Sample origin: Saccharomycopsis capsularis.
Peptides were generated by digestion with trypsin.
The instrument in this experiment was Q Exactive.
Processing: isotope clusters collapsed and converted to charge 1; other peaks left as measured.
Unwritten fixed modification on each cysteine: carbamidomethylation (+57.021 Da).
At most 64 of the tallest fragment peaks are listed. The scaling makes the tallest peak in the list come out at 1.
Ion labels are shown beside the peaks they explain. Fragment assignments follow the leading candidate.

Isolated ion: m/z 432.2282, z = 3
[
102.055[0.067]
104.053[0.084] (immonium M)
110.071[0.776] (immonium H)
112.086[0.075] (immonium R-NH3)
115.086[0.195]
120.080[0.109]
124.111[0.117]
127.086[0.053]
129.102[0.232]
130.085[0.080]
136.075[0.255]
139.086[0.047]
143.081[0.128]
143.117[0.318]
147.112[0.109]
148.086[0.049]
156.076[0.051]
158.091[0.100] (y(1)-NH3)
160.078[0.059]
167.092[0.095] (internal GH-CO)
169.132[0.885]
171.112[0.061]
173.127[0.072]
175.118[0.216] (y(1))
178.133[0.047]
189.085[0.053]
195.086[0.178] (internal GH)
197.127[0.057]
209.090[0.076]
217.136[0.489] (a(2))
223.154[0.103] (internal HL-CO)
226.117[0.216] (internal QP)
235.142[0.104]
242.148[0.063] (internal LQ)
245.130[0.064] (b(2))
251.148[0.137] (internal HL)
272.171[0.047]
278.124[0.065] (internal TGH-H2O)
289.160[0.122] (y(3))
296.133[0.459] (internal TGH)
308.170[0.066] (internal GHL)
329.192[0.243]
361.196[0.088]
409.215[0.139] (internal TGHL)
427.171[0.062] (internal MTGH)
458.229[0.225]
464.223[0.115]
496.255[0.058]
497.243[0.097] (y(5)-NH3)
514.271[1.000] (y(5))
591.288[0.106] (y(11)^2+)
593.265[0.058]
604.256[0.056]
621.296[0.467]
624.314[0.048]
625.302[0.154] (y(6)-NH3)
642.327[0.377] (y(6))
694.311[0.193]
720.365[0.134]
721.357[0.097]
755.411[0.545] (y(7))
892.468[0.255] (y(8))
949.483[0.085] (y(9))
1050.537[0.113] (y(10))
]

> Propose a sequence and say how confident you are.
IMTGHLQPQGGR
Est. probability: 0.99

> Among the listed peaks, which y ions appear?
y1, y3, y5, y6, y7, y8, y9, y10 and y11.

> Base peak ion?
It is y(5) at m/z 514.271: the last 5 residues (PQGGR), charge 1+.